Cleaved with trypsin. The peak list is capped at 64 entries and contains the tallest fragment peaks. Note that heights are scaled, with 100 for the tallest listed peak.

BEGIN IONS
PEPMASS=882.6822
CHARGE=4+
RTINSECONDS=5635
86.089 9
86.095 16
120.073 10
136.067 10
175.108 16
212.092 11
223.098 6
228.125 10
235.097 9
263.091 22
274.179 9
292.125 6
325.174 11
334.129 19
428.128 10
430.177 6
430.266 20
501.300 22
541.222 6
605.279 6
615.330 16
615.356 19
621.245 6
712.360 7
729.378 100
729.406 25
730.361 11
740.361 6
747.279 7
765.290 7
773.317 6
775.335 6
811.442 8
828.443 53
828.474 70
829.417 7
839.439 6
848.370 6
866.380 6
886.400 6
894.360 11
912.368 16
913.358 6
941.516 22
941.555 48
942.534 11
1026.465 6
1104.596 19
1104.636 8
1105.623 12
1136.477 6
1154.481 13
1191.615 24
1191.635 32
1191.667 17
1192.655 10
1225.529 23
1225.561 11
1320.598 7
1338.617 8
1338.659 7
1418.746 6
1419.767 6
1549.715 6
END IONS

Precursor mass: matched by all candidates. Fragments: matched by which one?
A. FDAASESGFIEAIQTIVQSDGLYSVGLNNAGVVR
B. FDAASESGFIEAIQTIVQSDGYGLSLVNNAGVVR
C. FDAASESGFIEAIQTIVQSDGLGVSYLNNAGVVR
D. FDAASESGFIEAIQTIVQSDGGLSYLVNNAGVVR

FDAASESGFIEAIQTIVQSDGGLSYLVNNAGVVR, option D.

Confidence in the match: 0.99
Interpreted peaks:
y_2 +VR	274.179
y_4 +GV	430.266
y_5 +A	501.300
y_6 +N	615.356
y_7 +N	729.406
y_8 +V	828.474
y_9 +L	941.555
y_10 +Y	1104.636
y_11 +S	1191.635
y_14 +GGL	1418.746
b_2 +FD	263.091
b_3 +A	334.129
b_6 +ASE	621.245
b_8 +SG	765.290
b_9 +F	912.368
b_11 +IE	1154.481
b_12 +A	1225.529
b_13 +I	1338.617
y_7-NH3	712.360
y_8-NH3	811.442
b_8-H2O	747.279
b_9-H2O	894.360
b_11-H2O	1136.477
b_13-H2O	1320.598
b_15-H2O	1549.715
a_2	235.097
internal SGF	292.125
imm(L/I)	86.095
b_9 13C	913.358
y_11 13C	1192.655
y_14 13C	1419.767